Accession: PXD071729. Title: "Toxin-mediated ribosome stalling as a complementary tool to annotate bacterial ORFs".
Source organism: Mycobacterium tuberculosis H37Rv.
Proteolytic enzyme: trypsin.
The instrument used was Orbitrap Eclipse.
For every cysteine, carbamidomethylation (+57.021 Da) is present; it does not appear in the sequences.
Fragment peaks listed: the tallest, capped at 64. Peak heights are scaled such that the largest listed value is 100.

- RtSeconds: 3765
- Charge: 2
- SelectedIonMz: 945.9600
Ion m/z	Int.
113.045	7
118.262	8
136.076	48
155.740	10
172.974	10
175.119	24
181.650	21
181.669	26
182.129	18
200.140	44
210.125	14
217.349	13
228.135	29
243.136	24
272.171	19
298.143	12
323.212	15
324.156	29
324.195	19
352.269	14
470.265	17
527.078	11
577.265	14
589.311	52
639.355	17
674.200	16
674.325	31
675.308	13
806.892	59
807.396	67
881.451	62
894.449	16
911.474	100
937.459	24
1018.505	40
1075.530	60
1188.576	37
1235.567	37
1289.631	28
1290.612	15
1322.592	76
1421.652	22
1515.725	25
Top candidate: QVLEVSCGHGGGASYLTR
Confidence: firm, 99%
Other possibilities: none close
Mods: only the fixed ones; Chemical formula: C79H127N25O27S; Mass error: +0.0 ppm; Intensity explained: 51%; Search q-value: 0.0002; Protein match: Phthiotriol/phenolphthiotriol dimycocerosates methyltransferase (Rv2952, P9WIN3); Residues: 83-100
Peak assignments: 136.076: imm Y, 175.119: y1+, 200.140: a2+, 210.125: b2-H2O+, 228.135: b2+, 243.136: LE internal, 323.212: b3-H2O+, 324.195: b3-NH3+, 470.265: b4+, 639.355: y5+, 807.396: y8-NH3+, 881.451: y9+, 937.459: precursor-NH3++, 1018.505: y10+, 1075.530: y11+, 1235.567: y12+, 1322.592: y13+, 1421.652: y14+